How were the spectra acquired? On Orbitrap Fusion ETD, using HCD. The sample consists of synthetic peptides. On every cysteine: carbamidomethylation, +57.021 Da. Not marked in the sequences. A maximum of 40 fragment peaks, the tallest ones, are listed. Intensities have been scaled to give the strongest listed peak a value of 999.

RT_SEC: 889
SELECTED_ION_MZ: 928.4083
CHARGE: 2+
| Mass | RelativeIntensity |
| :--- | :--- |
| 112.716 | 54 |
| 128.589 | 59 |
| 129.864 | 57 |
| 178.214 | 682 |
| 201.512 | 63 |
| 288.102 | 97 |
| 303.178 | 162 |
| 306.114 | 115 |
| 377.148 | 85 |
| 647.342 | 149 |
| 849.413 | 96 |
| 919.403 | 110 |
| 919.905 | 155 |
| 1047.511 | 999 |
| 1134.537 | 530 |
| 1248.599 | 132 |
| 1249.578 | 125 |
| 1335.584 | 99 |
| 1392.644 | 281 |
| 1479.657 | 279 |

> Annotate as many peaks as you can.
303.178	y2+
647.342	y6+
849.413	y8+
1047.511	y10+
1134.537	y11+
1248.599	y12+
1335.584	y13+
1392.644	y14+
1479.657	y15+
306.114	b3+
377.148	b4+
288.102	b3-H2O+
919.403	prec-H2O++
919.905	prec-NH3++

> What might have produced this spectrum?
M[Oxidation]GTASGSNSPTSDSASVQR, 0.99

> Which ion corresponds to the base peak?
The ion y10+ accounts for m/z 1047.511: the last 10 residues (PTSDSASVQR), charge 1+.

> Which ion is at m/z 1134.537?
You are looking at y11+ at m/z 1134.537, which corresponds to the last 11 residues (SPTSDSASVQR), charge 1+.

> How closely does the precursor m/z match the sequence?
We calculate m/z 928.4080, so the error is +0.4 ppm.

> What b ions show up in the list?
b3 and b4.